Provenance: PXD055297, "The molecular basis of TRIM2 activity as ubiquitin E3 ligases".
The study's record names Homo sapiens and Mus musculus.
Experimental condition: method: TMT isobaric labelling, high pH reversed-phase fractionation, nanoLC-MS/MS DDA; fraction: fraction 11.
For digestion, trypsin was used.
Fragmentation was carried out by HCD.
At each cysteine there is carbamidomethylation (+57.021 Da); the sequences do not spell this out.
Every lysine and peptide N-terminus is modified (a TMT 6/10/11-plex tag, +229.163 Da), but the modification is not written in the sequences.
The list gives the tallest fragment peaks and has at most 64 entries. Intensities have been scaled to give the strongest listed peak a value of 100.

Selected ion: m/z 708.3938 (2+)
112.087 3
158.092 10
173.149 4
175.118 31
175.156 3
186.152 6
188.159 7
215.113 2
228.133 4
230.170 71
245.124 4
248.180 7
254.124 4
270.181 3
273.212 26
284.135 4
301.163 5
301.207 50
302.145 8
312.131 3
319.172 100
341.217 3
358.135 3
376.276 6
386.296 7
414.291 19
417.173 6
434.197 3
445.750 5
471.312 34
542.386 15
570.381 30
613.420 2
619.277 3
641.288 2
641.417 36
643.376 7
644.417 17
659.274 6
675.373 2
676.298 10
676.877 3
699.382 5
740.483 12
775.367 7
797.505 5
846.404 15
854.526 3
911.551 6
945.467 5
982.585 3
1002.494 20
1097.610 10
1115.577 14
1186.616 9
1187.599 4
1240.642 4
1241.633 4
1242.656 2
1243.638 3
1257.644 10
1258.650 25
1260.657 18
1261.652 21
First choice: ALGVAVGGGADGSR, probability 0.99
PTMs: only the fixed ones
Chemical formula: C56[13C]4H103N18[15N]O20
Precursor error: -0.1 ppm
Cleavages seen: 12 of 13
Organism: Mus musculus
Measured neutral mass: 1414.773 Da
Fragment annotation: 319.172 y_3 | 230.170 intact tag | 301.207 b_1 | 641.417 b_5 | 471.312 b_3 | 175.118 y_1 | 570.381 b_4 | 273.212 a_1 | 1002.494 y_12 | 414.291 b_2 | 542.386 a_4 | 846.404 y_10 | 1115.577 y_13 | 740.483 b_6 | 1097.610 b_11 | 158.092 y_1-NH3 | 676.298 y_8 | 302.145 y_3-NH3 | 775.367 y_9 | 386.296 a_2 | 417.173 y_4-NH3 | 911.551 b_9 | 659.274 y_8-NH3 | 797.505 b_7 | 945.467 y_11 | 301.163 y_3-H2O | 699.382 precursor-H2O(2+) | 245.124 y_2-NH3 | 228.133 int GVA | 341.217 int LGVA | 619.277 y_7 | 982.585 b_10 | 854.526 b_8 | 112.087 imm R-NH3 | 270.181 int LGV | 434.197 y_4 | 613.420 a_5